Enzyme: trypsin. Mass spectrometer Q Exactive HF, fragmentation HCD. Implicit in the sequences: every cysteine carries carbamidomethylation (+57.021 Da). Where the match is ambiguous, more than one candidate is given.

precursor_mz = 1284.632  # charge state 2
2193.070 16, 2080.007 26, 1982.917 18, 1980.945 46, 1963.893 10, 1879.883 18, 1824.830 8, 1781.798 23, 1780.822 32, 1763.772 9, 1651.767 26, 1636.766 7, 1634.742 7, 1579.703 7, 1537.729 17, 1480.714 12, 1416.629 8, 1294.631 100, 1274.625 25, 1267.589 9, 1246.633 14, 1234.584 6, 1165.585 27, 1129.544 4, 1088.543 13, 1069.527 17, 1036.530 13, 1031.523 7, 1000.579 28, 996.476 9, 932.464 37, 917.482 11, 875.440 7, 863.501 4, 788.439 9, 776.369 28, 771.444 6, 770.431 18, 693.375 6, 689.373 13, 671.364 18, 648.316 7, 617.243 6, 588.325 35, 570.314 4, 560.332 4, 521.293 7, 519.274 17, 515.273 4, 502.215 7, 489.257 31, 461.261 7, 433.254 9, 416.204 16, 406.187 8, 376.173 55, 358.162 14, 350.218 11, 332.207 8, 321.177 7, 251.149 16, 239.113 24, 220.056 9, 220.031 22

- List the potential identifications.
  THHLVTVENGWPQHGVGAEICAR, secure

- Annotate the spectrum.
  239.113 [b2] | 251.149 [int HL] | 350.218 [int HLV] | 358.162 [b3-18] | 376.173 [b3] | 406.187 [y3] | 461.261 [a4] | 489.257 [b4] | 519.274 [y4] | 560.332 [a5] | 570.314 [b5-18] | 588.325 [b5] | 648.316 [y5] | 671.364 [b6-18] | 689.373 [b6] | 770.431 [b7-18] | 776.369 [y7] | 788.439 [b7] | 875.440 [y8] | 917.482 [b8] | 932.464 [y9] | 1031.523 [b9] | 1069.527 [y10] | 1088.543 [b10] | 1165.585 [y21^2] | 1246.633 [a11] | 1274.625 [b11] | 1294.631 [y12] | 1480.714 [y13] | 1537.729 [y14] | 1634.742 [y15-17] | 1651.767 [y15] | 1763.772 [y16-17] | 1780.822 [y16] | 1879.883 [y17] | 1963.893 [y18-17] | 1980.945 [y18] | 2080.007 [y19] | 2193.070 [y20]
Further peaks fit a co-eluting peptide: KEEDDGASSAYATDYASDTASLSSK, charge 2, m/z 1285.06; its peaks: 321.177 [y3] | 502.215 [b4] | 521.293 [y5] | 617.243 [b5] | 693.375 [y7] | 1129.544 [y11] | 1579.703 [y15]